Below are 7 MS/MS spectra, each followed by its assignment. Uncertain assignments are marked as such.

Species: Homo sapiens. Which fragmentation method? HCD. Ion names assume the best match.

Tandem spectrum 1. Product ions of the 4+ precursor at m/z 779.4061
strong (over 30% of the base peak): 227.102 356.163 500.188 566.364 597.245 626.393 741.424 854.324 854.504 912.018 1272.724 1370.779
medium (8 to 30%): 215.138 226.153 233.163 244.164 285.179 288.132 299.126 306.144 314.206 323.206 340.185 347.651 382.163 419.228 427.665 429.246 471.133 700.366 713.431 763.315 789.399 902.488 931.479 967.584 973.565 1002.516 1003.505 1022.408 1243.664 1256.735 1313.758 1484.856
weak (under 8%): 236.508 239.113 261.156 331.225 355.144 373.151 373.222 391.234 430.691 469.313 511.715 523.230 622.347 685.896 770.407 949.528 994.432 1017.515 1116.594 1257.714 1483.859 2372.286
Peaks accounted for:
mz,ion
566.364,y5
912.018,y17^2+
1370.779,y13
340.185,PEL internal
1256.735,y11
323.206,PPK internal
713.431,y6
1313.758,y12
226.153,y2-H2O
244.164,y2
1483.859,y14
685.896,y13^2+
469.313,y4
355.144,PPC[Carbamidomethyl] internal
Peptide: [Carbamyl]-DTPPPC[Carbamidomethyl]PRC[Carbamidomethyl]PAPELLGGPSVFLFPPKPK - probable

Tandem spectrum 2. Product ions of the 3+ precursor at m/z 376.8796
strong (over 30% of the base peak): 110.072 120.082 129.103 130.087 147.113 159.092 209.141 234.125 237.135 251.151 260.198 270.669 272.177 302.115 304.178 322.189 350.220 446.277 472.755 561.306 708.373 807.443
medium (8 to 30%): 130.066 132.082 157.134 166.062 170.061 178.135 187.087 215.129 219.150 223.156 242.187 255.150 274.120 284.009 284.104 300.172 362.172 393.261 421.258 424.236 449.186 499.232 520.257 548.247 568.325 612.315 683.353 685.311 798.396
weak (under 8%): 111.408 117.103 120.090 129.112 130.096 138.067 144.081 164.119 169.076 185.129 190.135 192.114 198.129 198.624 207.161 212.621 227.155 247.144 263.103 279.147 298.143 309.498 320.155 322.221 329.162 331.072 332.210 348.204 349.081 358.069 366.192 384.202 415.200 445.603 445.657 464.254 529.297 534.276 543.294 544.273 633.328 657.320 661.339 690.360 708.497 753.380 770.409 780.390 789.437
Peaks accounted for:
mz,ion
251.151,LH internal
110.072,H immonium
322.189,b3
159.092,W immonium
120.082,F immonium
147.113,y1
130.087,y1-NH3
708.373,y5
237.135,HV internal
129.103,y1-H2O
807.443,y6
260.198,y2
446.277,y3
302.115,DW internal
472.755,y7^2+
272.177,WI-CO internal
209.141,HV-CO internal
561.306,y4
350.220,LHV internal
304.178,b3-H2O
157.134,a2
499.232,HVFD internal
274.120,DW-CO internal
421.258,b4
223.156,LH-CO internal
449.186,FDW internal
362.172,VFD internal
215.129,y3-NH3^2+
393.261,a4
568.325,b5
300.172,WI internal
242.187,y2-H2O
219.150,VF-CO internal
683.353,b6
263.103,FD internal
415.200,DWI internal
789.437,y6-H2O
384.202,HVF internal
543.294,y4-H2O
690.360,y5-H2O
529.297,y8^2+
185.129,b2
247.144,VF internal
Peptide: ALHVFDWIK - secure

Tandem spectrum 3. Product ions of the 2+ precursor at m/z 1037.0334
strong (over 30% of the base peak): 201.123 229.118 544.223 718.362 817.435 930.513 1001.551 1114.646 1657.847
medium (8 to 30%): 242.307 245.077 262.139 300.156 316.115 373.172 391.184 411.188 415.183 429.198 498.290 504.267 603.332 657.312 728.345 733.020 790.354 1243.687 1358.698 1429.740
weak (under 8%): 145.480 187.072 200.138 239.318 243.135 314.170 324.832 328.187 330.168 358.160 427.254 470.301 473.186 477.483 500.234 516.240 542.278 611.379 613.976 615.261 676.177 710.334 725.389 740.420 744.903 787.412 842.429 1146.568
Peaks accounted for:
mz,ion
1001.551,y9
201.123,DL-CO internal
229.118,DL internal
930.513,y8
817.435,y7
718.362,y6
1657.847,y15
1114.646,y10
1358.698,y12
300.156,DLA internal
504.267,y4
391.184,y3
1429.740,y13
603.332,y5
373.172,y3-H2O
316.115,ADE internal
245.077,DE internal
429.198,LADE internal
415.183,DLAD internal
1243.687,y11
262.139,y2
358.160,DEL internal
243.135,EL internal
187.072,AD internal
427.254,ELAL internal
314.170,ELA internal
328.187,LVD internal
Peptide: LMK[Carbamyl]DLADELALVDVIEDK - uncertain; else [Carbamyl]-LMKDLADELALVDVIEDK - uncertain
The site of the modification is ambiguous.

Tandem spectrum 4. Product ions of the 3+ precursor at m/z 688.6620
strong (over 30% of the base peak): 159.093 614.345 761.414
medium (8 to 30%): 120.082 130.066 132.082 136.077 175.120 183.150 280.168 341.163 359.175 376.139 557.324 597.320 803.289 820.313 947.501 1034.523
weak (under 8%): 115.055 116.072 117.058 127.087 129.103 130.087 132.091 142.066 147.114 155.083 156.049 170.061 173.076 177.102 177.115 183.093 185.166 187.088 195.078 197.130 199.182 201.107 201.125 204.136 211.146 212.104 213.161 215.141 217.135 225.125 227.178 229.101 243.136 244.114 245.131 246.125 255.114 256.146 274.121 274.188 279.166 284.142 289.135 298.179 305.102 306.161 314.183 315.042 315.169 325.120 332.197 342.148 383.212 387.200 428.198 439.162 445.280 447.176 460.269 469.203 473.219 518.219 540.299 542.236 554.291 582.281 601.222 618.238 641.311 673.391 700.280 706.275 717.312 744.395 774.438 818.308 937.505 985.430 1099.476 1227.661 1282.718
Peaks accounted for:
mz,ion
614.345,y5
159.093,W immonium
761.414,y6
557.324,y4
120.082,F immonium
175.120,y1
1034.523,y8
820.313,b6
341.163,GPW internal
280.168,PLS-H2O internal
183.150,PL-CO internal
803.289,b6-NH3
947.501,y7
597.320,y5-NH3
284.142,PW internal
274.121,SW internal
246.125,SW-CO internal
211.146,PL internal
274.188,y2
298.179,PLS internal
460.269,y3
540.299,y4-NH3
1099.476,b9-H2O
279.166,y4^2+
256.146,PW-CO internal
155.083,GP internal
201.125,LS internal
127.087,GP-CO internal
744.395,y6-NH3
383.212,PWV internal
Peptide: [Acetyl]-PFNC[Carbamidomethyl]VC[Carbamidomethyl]PLSWFGPWVR - secure

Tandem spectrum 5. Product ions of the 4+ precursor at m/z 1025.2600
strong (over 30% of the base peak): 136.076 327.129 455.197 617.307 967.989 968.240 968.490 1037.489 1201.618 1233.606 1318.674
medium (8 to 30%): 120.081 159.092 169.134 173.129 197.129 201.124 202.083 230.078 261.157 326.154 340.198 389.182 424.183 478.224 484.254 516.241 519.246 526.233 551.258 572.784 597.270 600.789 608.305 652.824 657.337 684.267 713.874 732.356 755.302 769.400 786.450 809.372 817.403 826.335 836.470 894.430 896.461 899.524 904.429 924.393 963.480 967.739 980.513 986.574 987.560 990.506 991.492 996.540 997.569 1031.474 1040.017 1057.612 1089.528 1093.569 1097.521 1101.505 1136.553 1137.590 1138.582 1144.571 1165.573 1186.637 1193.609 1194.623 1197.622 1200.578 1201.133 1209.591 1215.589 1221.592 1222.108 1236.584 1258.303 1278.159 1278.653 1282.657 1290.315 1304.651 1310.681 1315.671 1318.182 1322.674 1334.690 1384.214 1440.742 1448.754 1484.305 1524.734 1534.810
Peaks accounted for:
mz,ion
1233.606,y11
617.307,y11^2+
136.076,Y immonium
968.490,y37^4+ 3rd isotope
968.240,y37^4+ 2nd isotope
327.129,b3
967.989,y37^4+ isotope
455.197,PPME internal
1037.489,y9
1278.653,y24^2+ isotope
120.081,F immonium
924.393,y8
230.078,b2
1334.690,y25^2+
1304.651,y12
826.335,b8
755.302,b7
652.824,y12^2+
809.372,y7
526.233,PPMEA internal
967.739,y37^4+
1278.159,y24^2+
684.267,b6
202.083,a2
1138.582,y33^3+
519.246,y9^2+
424.183,b4
597.270,PPMEAA internal
1524.734,y14
1136.553,y10
1384.214,y26^2+
1215.589,y11-H2O
326.154,PPM internal
340.198,y3
1315.671,b26^2+
389.182,GYAP internal
1221.592,y23^2+
608.305,y11-H2O^2+
Peptide: NDPPMEAAGFTAQVIILNHPGQISAGYAPVLDC[Carbamidomethyl]HTAHIA with an M+1 precursor - probable

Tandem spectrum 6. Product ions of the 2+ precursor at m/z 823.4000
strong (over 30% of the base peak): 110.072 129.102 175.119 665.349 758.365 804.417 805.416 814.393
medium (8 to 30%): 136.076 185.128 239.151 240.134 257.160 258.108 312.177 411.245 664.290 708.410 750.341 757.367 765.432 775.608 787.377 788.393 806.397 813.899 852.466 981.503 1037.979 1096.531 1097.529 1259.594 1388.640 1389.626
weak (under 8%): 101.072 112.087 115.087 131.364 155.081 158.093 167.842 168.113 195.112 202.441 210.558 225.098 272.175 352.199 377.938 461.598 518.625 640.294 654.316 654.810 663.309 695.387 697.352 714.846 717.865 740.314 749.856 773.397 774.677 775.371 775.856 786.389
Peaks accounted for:
mz,ion
175.119,y1
814.393,p-NH3^2+
110.072,H immonium
1388.640,y12
765.432,y7
981.503,y9
852.466,y8
1259.594,y11
411.245,y3
813.899,p-H2O^2+
240.134,b2-NH3
750.341,y13-NH3^2+
239.151,b2-H2O
312.177,y2
258.108,QE internal
664.290,b5
1097.529,y10 isotope
1096.531,y10
708.410,y6
136.076,Y immonium
257.160,b2
101.072,Q immonium
112.087,R-NH3 immonium
155.081,GP internal
749.856,y13-H2O^2+
158.093,y1-NH3
Peptide: KQEYDESGPSIVHR with an M+1 precursor - probable

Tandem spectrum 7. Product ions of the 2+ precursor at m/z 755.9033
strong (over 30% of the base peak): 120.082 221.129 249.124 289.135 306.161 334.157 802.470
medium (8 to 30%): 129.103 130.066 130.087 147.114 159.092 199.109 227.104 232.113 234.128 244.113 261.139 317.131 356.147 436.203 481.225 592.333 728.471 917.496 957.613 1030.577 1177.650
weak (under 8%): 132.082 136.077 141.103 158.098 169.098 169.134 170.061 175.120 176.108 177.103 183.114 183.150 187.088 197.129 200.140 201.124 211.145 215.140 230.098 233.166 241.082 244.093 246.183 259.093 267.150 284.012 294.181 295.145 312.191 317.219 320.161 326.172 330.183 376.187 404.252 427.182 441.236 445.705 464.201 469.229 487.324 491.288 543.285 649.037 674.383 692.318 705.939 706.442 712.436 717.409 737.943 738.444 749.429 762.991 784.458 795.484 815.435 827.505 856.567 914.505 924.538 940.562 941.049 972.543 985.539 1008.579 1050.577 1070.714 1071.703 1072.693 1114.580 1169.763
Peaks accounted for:
mz,ion
802.470,y8
306.161,a2
120.082,F immonium
334.157,b2
1177.650,y11
917.496,y9
1030.577,y10
129.103,y1-H2O
159.092,W immonium
481.225,b3
147.114,y1
592.333,y6
130.087,y1-NH3
294.181,PIT-H2O internal
491.288,y5
376.187,FLD internal
784.458,y8-H2O
326.172,LDP internal
404.252,y4
312.191,PIT internal
317.219,y3
Peptide: WFFLDPITSSGIK - secure